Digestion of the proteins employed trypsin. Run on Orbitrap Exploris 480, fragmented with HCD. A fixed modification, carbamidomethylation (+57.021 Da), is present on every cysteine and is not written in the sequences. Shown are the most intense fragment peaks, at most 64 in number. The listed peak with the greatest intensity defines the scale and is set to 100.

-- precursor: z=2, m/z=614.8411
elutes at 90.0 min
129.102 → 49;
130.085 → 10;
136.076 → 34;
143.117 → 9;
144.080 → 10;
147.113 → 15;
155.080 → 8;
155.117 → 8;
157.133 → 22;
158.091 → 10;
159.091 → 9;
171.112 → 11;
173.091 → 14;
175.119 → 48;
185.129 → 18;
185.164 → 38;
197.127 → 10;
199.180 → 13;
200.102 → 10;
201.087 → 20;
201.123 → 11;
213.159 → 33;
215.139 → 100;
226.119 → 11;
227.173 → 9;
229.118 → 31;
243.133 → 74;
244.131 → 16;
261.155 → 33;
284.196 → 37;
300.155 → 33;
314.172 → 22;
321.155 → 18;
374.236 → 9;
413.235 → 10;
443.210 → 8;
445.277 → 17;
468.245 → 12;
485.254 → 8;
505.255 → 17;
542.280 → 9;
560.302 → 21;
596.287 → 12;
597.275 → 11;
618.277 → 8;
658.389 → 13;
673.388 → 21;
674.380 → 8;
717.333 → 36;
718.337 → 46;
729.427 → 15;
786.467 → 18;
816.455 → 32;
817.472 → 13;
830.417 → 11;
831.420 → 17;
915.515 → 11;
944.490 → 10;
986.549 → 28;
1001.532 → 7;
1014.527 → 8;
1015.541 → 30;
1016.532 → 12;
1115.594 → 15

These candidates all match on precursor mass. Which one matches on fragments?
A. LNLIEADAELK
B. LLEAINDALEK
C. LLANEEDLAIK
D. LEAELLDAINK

D fits best.

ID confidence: near certain
Explained peaks:
  147.113 y(1) +K
  261.155 y(2) +N
  374.236 y(3) +I
  445.277 y(4) +A
  560.302 y(5) +D
  673.388 y(6) +L
  786.467 y(7) +L
  915.515 y(8) +E
  986.549 y(9) +A
  1115.594 y(10) +E
  243.133 b(2) +LE
  314.172 b(3) +A
  443.210 b(4) +E
  129.102 y(1)-H2O
  130.085 y(1)-NH3
  244.131 y(2)-NH3
  215.139 a(2)
  300.155 int. LDA